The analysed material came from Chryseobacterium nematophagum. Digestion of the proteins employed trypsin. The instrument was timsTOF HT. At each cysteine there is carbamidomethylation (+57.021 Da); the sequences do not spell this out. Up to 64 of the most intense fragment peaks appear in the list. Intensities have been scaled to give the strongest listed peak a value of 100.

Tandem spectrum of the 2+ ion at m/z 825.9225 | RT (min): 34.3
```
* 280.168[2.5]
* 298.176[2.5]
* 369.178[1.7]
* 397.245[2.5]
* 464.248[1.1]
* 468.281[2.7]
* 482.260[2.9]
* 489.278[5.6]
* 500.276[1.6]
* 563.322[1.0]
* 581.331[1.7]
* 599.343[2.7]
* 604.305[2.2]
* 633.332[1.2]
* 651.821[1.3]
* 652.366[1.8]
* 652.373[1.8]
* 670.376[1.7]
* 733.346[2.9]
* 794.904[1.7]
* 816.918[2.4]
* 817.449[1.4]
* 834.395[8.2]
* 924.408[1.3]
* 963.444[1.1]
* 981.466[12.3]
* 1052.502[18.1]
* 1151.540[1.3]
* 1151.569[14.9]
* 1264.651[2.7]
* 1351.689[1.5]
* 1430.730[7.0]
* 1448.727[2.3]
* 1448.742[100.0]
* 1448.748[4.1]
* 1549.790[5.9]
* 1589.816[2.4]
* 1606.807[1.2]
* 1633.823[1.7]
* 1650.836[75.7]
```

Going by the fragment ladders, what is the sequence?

The uncharged mass of the precursor at m/z 825.9225 (2+) is 1649.830 Da.

The y series goes from the C-terminus, and its starting value is water plus a proton (19.018):
y(n) 489.278: +470.260 = a gap that this step does not resolve
y(n) 604.305: +115.027 = D
y(n) 733.346: +129.041 = E
y(n) 834.395: +101.049 = T
y(n) 981.466: +147.071 = F
y(n) 1052.502: +71.036 = A
y(n) 1151.569: +99.067 = V
y(n) 1264.651: +113.082 = L/I
y(n) 1351.689: +87.038 = S
y(n) 1448.742: +97.053 = P
y(n) 1549.790: +101.048 = T
MH+ exceeds the last y ion by 101.05, corresponding to T

b series read N-terminus first; origin at a proton (1.007):
b(n) 500.276: +499.269 = a gap that this step does not resolve
b(n) 599.343: +99.067 = V
b(n) 670.376: +71.033 = A
b(n) 817.449: +147.073 = F

Putting the steps together: TTPSLVAFTED[470.260]. This is not a full sequence. L stands for leucine or isoleucine, which have the same mass.

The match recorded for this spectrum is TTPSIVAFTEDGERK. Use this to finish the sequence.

470.260 Da is GERK, whose residues add up to 470.260.
Peptide mass: 1649.826 Da (calculated).

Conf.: very strong, 99%
Fragment annotation: [(1448.742, "y13"), (1650.836, "precursor"), (1052.502, "y9"), (1151.569, "y10"), (981.466, "y8"), (834.395, "y7"), (1430.730, "y13-18"), (1549.790, "y14"), (489.278, "y4"), (733.346, "y6"), (482.260, "b5-18"), (599.343, "b6"), (1264.651, "y11"), (468.281, "int. PSIVA"), (397.245, "int. PSIV"), (298.176, "int. PSI"), (280.168, "int. PSI-18"), (816.918, "precursor-18^2+"), (604.305, "y5"), (652.366, "b7-18"), (581.331, "b6-18"), (369.178, "b4-18"), (670.376, "b7"), (500.276, "b5"), (1351.689, "y12"), (817.449, "b8"), (963.444, "y8-18")]